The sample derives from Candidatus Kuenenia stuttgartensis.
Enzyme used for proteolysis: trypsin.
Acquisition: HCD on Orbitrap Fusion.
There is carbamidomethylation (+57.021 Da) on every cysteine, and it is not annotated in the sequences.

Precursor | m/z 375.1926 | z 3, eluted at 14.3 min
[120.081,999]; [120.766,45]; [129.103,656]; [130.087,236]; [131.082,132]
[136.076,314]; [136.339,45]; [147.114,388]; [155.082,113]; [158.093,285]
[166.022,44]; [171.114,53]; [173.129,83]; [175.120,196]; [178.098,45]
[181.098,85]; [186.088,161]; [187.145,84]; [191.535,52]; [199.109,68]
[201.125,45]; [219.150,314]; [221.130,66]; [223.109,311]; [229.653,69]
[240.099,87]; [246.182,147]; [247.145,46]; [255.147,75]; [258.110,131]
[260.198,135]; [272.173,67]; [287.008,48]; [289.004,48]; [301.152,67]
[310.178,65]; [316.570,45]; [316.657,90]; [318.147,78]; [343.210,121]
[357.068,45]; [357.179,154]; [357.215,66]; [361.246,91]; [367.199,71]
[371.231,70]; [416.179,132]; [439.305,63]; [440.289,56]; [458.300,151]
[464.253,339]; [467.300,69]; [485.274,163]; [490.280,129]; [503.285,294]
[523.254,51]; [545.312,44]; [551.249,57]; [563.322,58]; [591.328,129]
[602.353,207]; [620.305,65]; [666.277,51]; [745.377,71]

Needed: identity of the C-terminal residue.
Residue: lysine (K).

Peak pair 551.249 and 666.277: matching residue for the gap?
Difference 115.028, in line with aspartate (D) (residue mass 115.027).

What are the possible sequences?
SYKGDDPTLK
Certainty: 99%

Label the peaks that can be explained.
129.103 y1-H2O
147.114 y1
136.076 immonium Y
223.109 a2
130.087 y1-NH3
458.300 y4
260.198 y2
416.179 int(KGDD)
361.246 y3
181.098 b3-H2O 2+
745.377 y7
229.653 y4 2+
301.152 int(KGD)
551.249 b5
440.289 y4-H2O
523.254 a5
666.277 b6

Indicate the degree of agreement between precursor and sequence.
A theoretical m/z of 375.1925 puts the error at +0.2 ppm.

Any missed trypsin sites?
No cut occurred after K3, so the count is 1.

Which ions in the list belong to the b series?
b5 and b6.